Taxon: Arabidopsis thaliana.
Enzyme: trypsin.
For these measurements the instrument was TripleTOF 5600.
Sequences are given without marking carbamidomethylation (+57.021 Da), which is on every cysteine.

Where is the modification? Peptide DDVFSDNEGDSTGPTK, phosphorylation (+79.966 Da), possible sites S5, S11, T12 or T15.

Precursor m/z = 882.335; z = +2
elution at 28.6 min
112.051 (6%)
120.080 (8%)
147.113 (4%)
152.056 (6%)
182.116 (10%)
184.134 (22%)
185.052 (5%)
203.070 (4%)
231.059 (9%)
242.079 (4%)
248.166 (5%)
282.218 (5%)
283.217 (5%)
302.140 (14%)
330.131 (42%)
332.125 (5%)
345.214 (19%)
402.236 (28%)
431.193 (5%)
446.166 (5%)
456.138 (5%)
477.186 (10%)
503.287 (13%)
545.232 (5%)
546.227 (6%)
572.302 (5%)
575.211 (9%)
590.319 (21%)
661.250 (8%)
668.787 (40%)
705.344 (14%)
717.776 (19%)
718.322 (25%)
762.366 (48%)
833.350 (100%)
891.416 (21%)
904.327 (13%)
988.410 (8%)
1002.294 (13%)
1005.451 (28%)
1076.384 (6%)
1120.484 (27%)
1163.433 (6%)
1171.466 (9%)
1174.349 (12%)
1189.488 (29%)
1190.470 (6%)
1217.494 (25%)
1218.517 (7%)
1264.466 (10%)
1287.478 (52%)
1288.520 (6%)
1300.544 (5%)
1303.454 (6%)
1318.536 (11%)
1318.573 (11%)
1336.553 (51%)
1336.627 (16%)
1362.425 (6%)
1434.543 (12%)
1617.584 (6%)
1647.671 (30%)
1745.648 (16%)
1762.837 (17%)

Judged by y8 at 762.366, y10 at 1005.451 and y11 at 1120.484, the fit is to S5 and not to S11. Putting the modification on S5 matches y8 at 762.366, y10 at 1005.451 and y11 at 1120.484; putting it on T12 does not. Ion(s) y4 at 402.236, y8 at 762.366 and y10 at 1005.451: match for S5, no match for T15. It sits on S5: DDVFS(ph)DNEGDSTGPTK.

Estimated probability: 0.99
Peak annotations:
147.113,y1
345.214,y3
402.236,y4
503.287,y5
590.319,y6
705.344,y7
762.366,y8
891.416,y9
1005.451,y10
1120.484,y11
1287.478,y12
1434.543,y13
717.776,y13^2
231.059,b2
330.131,b3
1174.349,b10
1362.425,b12
1617.584,b15
572.302,y6-18
988.410,y10-17
1189.488,y12-98
1336.553,y13-98
668.787,y13-98^2
718.322,y14-98^2
546.227,b5-98
661.250,b6-98
904.327,b8-98
1076.384,b10-98
1163.433,b11-98
1264.466,b12-98
203.070,a2
302.140,a3
833.350,precursor-98^2
120.080,imm F